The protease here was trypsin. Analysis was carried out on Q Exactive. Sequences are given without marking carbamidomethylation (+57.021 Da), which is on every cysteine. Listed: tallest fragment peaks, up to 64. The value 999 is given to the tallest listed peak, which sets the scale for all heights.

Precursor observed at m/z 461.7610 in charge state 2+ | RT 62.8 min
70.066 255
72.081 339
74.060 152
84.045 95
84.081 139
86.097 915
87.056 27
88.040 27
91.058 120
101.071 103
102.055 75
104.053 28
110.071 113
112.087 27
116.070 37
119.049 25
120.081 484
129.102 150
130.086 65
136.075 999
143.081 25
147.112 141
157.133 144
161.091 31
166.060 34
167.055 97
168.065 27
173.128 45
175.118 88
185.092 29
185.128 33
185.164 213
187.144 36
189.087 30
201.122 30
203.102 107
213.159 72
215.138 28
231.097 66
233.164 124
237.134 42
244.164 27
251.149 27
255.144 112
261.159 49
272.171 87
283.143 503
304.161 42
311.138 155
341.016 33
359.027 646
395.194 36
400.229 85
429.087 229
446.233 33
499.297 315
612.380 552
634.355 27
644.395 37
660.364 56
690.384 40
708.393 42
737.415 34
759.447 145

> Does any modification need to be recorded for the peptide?
Nope.

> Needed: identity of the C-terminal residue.
Arginine, i.e. R.

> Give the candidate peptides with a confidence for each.
YFIVQPR
Probability: 98%
Not ruled out: none

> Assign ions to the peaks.
175.118 y1, 272.171 y2, 400.229 y3, 499.297 y4, 612.380 y5, 759.447 y6, 311.138 b2, 255.144 y2-NH3, 283.143 a2, 185.164 int. IV-CO, 213.159 int. IV, 233.164 int. FI-CO, 261.159 int. FI, 70.066 Imm-P, 72.081 Imm-V, 84.045 Imm-Q-NH3, 86.097 Imm-L/I, 101.071 Imm-Q, 112.087 Imm-R-NH3, 120.081 Imm-F, 136.075 Imm-Y